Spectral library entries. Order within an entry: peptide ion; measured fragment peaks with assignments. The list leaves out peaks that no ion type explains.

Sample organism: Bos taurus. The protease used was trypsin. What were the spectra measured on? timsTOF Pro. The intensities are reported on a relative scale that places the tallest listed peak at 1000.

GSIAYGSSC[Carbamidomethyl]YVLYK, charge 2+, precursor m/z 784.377
240.136, int 215 = b(3)-18
258.146, int 135 = b(3)
310.175, int 212 = y(2)
329.180, int 562 = b(4)
379.163, int 75 = internal AYGS
423.258, int 155 = y(3)
464.247, int 251 = a(5)
474.229, int 431 = b(5)-18
492.243, int 446 = b(5)
538.758, int 88 = y(9)(2+)
618.295, int 55 = b(7)-18
620.291, int 226 = y(10)(2+)
646.799, int 96 = y(11)-18(2+)
655.801, int 115 = y(11)(2+)
712.351, int 67 = y(12)(2+)
712.852, int 83 = y(12)(2+) M+1
775.379, int 244 = precursor-18(2+)
845.437, int 101 = y(6)
932.464, int 424 = y(7)
1019.488, int 204 = y(8)
1076.507, int 1000 = y(9)
1239.571, int 326 = y(10)
Probability correct: 99%

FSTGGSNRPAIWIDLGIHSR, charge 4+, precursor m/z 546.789
341.697, int 109 = y(6)(2+)
399.214, int 600 = y(3)
415.197, int 164 = internal WID
488.266, int 203 = y(18)(4+)
512.297, int 162 = y(4)
548.797, int 369 = y(9)(2+)
569.312, int 1000 = y(5)
597.991, int 214 = y(16)(3+)
617.001, int 559 = y(17)(3+)
650.682, int 339 = y(18)(3+)
651.015, int 594 = y(18)(3+) M+1
679.694, int 383 = y(19)(3+)
682.392, int 322 = y(6)
694.367, int 154 = b(13)(2+)
696.373, int 104 = internal PAIWID
797.425, int 877 = y(7)
896.475, int 142 = y(16)(2+)
910.508, int 322 = y(8)
924.996, int 428 = y(17)(2+)
Probability correct: 99%

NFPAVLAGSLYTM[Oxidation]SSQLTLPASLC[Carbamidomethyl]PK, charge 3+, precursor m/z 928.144
244.164, int 62 = y(2)
268.167, int 48 = internal PAV
381.250, int 27 = internal PAVL
430.211, int 111 = b(4)
512.250, int 39 = b(5)-17
529.278, int 116 = b(5)
604.317, int 58 = y(5)
614.368, int 26 = a(6)
625.322, int 30 = b(6)-17
642.361, int 101 = b(6)
713.399, int 116 = b(7)
772.402, int 1000 = y(7)
857.457, int 35 = b(9)
885.483, int 153 = y(8)
952.525, int 29 = b(10)-18
986.534, int 112 = y(9)
1099.618, int 32 = y(10)
1127.568, int 27 = y(21)(2+)
1364.673, int 57 = b(13)-17
1619.813, int 72 = b(16)-64
1649.825, int 51 = y(15)
1665.795, int 61 = b(16)-18
1795.893, int 96 = y(16)-17
1812.884, int 44 = y(16)
1879.916, int 189 = b(18)-18
1993.031, int 28 = b(19)-18
2141.071, int 42 = y(20)
2521.271, int 59 = y(24)
Probability correct: 99%

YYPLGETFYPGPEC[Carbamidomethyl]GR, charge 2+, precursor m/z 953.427
468.206, int 10 = y(8)(2+)
618.256, int 18 = y(5)
675.286, int 17 = y(6)
723.330, int 18 = b(6)
772.341, int 179 = y(7)
824.385, int 15 = b(7)
935.397, int 32 = y(8)
971.455, int 23 = b(8)
1183.504, int 18 = y(10)
1369.567, int 11 = y(12)
1579.722, int 488 = y(14)
1905.854, int 1000 = precursor
Probability correct: 99%